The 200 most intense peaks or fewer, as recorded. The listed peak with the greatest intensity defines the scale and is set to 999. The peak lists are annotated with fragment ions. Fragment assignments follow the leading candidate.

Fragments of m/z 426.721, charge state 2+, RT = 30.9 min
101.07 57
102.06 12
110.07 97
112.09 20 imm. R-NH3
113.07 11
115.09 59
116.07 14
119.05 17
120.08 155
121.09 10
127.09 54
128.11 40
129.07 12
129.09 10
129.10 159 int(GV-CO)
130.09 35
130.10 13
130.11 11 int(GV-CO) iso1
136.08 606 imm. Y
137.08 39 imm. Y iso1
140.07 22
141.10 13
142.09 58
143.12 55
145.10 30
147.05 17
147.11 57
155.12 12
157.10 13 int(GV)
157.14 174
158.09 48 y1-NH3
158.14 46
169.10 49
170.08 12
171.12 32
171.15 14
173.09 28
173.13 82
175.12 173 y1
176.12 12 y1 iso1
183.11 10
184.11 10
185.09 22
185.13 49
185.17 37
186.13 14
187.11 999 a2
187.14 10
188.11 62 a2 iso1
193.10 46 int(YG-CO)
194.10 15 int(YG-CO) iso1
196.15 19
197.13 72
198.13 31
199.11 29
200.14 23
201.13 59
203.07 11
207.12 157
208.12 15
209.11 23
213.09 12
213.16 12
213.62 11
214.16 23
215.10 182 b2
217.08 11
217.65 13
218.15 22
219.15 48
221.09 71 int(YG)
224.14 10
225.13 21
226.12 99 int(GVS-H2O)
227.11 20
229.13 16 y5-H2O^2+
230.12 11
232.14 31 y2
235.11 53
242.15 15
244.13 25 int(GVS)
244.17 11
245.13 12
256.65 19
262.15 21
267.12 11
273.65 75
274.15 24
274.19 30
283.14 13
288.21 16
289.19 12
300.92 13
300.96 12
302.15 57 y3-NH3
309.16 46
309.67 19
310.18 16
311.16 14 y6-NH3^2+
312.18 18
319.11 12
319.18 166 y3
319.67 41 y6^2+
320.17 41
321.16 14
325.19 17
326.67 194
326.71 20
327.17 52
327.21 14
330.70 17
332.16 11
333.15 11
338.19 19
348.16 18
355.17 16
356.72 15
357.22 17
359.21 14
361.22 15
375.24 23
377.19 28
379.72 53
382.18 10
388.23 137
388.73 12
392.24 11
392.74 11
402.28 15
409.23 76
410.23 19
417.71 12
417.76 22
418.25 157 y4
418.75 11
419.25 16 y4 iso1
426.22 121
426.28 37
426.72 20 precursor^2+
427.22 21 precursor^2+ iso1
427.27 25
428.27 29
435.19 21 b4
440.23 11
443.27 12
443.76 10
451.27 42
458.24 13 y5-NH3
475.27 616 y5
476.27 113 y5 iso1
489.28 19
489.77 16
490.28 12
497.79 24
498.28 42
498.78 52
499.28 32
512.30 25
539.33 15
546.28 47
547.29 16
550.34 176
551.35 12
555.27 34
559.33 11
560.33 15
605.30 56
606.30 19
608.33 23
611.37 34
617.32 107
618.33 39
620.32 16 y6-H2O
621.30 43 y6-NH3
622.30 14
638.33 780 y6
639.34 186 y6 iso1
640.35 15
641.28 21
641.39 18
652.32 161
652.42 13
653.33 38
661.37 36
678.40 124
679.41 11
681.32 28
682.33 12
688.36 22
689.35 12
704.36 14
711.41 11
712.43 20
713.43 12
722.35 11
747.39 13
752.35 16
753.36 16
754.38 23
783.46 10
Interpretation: DVYGVSGR
Probability: 0.99
Close rivals: none
Calculated mass: 851.4137 Da
Matched intensity: 48%
Backbone bonds with an ion: 6 of 7
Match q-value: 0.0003
Neutral mass: 851.427 Da
Order taken from the database: D1-V2

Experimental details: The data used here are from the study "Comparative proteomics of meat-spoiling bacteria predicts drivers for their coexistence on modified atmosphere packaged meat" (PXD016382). The peptides come from proteins digested with trypsin. For these measurements the instrument was Q Exactive HF-X and fragmentation was done by HCD.